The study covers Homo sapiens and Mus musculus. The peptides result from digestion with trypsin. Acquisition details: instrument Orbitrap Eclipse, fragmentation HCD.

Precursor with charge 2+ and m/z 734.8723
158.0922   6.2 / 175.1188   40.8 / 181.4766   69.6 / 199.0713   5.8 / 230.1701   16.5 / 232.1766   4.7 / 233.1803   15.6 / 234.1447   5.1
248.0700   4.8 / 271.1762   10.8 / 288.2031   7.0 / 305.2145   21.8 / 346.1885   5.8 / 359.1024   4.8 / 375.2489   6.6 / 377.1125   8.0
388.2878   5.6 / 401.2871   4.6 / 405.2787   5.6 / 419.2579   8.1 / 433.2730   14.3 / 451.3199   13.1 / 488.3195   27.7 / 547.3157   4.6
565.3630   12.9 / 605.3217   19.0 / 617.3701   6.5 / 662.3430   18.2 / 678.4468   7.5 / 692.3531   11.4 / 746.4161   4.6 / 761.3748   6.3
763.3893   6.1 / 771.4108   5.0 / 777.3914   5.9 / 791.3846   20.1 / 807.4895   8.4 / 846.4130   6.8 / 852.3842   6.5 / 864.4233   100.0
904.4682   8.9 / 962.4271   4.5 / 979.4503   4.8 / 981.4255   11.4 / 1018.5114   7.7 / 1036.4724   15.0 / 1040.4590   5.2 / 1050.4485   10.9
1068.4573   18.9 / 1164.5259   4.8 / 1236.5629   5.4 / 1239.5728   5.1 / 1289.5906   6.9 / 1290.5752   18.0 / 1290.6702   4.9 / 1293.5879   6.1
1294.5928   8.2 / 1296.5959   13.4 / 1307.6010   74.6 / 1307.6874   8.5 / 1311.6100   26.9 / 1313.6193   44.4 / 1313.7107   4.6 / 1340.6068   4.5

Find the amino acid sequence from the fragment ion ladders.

The precursor has m/z 734.8723 and charge 2+, which gives a neutral mass of 1467.730 Da.

Starting from water plus a proton (19.018), the y series reads from the C-terminus:
y1 175.1188: +156.1010 = R
y2 288.2031: +113.0843 = L/I
y3 401.2871: +113.0840 = L/I
y4 488.3195: +87.0324 = S
y6 777.3914: +289.0719 = perhaps C(+57.02) + E (order unknown)
y7 864.4233: +87.0319 = S
y8 979.4503: +115.0270 = D
y9 1036.4724: +57.0221 = G
What remains between the final y ion and the whole peptide (MH+)? 432.26 = Q with the terminal +304.21

From a start of one proton (1.007), the b ions read from the N-terminal end:
b1 433.2730: +432.2657 = Q with the terminal +304.21
b3 605.3217: +172.0487 = perhaps D + G (order unknown)
b4 692.3531: +87.0314 = S
b5 852.3842: +160.0311 = C(+57.02)
b6 981.4255: +129.0413 = E
b7 1068.4573: +87.0318 = S
Going from the last b ion to the whole peptide (MH+ minus water): 382.27 = an unread stretch

The matched peptide is [TMTpro]-QGDSC[Carbamidomethyl]ESIIR, calculated mass 1467.731 Da. These steps cannot tell L from I.

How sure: 0.99
Assignments:
158.0922  y_1-NH3
175.1188  y_1
271.1762  y_2-NH3
288.2031  y_2
305.2145  tag ion
359.1024  SC[Carbamidomethyl]E-H2O internal
377.1125  SC[Carbamidomethyl]E internal
401.2871  y_3
405.2787  a_1
433.2730  b_1
488.3195  y_4
605.3217  b_3
692.3531  b_4
777.3914  y_6
846.4130  y_7-H2O
852.3842  b_5
864.4233  y_7
962.4271  y_8-NH3
979.4503  y_8
981.4255  b_6
1036.4724  y_9
1040.4590  a_7
1050.4485  b_7-H2O
1068.4573  b_7
1164.5259  b_8-NH3